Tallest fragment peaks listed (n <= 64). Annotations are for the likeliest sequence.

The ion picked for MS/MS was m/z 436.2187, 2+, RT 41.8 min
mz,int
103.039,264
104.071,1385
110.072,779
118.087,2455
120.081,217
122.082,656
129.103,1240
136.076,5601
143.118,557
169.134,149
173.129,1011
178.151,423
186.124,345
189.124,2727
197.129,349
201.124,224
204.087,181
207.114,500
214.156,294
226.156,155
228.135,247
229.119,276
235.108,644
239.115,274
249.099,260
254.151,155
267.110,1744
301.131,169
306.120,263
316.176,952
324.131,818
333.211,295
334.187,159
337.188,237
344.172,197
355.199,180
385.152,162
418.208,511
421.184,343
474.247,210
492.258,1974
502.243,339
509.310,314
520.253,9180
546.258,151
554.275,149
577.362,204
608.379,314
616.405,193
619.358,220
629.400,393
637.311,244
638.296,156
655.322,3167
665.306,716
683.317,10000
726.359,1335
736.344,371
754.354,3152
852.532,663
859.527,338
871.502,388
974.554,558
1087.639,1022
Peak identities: 118.09 -> y1 +V, 189.12 -> y2 +A, 267.11 -> b2 +HE, 324.13 -> b3 +G, 421.18 -> b4 +P, 520.25 -> b5 +V, 683.32 -> b6 +Y, 754.35 -> b7 +A, 249.10 -> b2-H2O, 306.12 -> b3-H2O, 502.24 -> b5-H2O, 665.31 -> b6-H2O, 736.34 -> b7-H2O, 239.12 -> a2, 492.26 -> a5, 655.32 -> a6, 726.36 -> a7, 169.13 -> PV-CO internal, 197.13 -> PV internal, 207.11 -> YA-CO internal, 235.11 -> YA internal, 254.15 -> GPV internal, 110.07 -> imm(H), 136.08 -> imm(Y)
Proposed sequence: HEGPVYAV
Confidence: near certain
Could also be: none in contention
PTMs: none
Chemical formula: C40H58N10O12
Theoretical neutral mass: 870.4236 Da
Explained intensity: 75%
Cleavages seen: 6 of 7
Protein: Elongator complex protein 2 (ELP2, Q6IA86)
Taxon: Homo sapiens
Precursor neutral mass: 870.423 Da
Residues the ladder does not order: H1-E2

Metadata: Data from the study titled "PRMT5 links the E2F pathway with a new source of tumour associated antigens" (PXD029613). Sample organism: Homo sapiens. Sample details: strain: HCT116; material: colon cancer cells. The peptides were not produced by a protease digestion step. Acquisition was done on Orbitrap Fusion Lumos.